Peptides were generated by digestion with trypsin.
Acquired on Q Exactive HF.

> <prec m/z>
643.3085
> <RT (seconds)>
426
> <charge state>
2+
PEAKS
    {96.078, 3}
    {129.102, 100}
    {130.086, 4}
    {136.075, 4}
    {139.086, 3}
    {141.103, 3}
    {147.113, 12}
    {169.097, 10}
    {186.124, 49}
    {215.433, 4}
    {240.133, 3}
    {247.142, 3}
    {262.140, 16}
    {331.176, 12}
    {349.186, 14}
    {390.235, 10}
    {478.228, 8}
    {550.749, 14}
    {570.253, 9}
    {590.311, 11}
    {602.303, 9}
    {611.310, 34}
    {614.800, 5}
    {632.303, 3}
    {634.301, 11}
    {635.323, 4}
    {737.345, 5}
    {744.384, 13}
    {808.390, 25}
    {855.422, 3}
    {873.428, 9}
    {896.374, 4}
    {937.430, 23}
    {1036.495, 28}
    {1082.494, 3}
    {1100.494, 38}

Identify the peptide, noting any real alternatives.
GKYEAM(+15.99)AEKDK
Certainty: 99%

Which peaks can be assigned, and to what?
| m/z | ion |
|---|---|
| 129.102 | y1-H2O+ |
| 130.086 | y1-NH3+ |
| 136.075 | Y immonium |
| 147.113 | y1+ |
| 169.097 | b2-NH3+ |
| 186.124 | b2+ |
| 262.140 | y2+ |
| 331.176 | b3-H2O+ |
| 349.186 | b3+ |
| 390.235 | y3+ |
| 478.228 | b4+ |
| 550.749 | y9++ |
| 570.253 | b10++ |
| 590.311 | y5+ |
| 611.310 | parent-CH4SO++ |
| 614.800 | y10++ |
| 632.303 | b6-CH4SO+ |
| 634.301 | parent-H2O++ |
| 737.345 | y6+ |
| 744.384 | y7-CH4SO+ |
| 808.390 | y7+ |
| 873.428 | y8-CH4SO+ |
| 896.374 | b8+ |
| 937.430 | y8+ |
| 1036.495 | y9-CH4SO+ |
| 1082.494 | y9-H2O+ |
| 1100.494 | y9+ |